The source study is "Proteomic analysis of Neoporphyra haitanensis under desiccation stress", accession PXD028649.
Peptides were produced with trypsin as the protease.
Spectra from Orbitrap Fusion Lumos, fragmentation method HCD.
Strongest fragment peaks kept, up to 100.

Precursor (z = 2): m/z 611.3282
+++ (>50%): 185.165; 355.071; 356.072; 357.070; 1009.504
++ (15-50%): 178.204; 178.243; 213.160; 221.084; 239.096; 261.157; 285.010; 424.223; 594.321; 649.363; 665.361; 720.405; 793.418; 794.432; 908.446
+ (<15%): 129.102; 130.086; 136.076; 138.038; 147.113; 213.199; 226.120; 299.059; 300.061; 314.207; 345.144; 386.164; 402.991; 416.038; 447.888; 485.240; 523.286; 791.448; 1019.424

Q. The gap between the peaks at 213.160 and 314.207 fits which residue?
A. A difference of 101.047 is observed; it matches threonine (T), residue mass 101.048.

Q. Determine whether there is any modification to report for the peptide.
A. No modification to report.

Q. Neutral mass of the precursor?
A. By the relation M = (m/z − 1.00728) × 2, M is 1220.642 Da.

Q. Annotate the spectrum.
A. y1-H2O+ at 129.102, y1-NH3+ at 130.086, imm. Y at 136.076, y1+ at 147.113, a2+ at 185.165, b2+ at 213.160, y2+ at 261.157, b3+ at 314.207, y3+ at 424.223, y4+ at 523.286, y5+ at 594.321, y6+ at 665.361, y8+ at 793.418, y9+ at 908.446

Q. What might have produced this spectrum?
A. {"VITDGAAAVYNK": "very high, 99%"}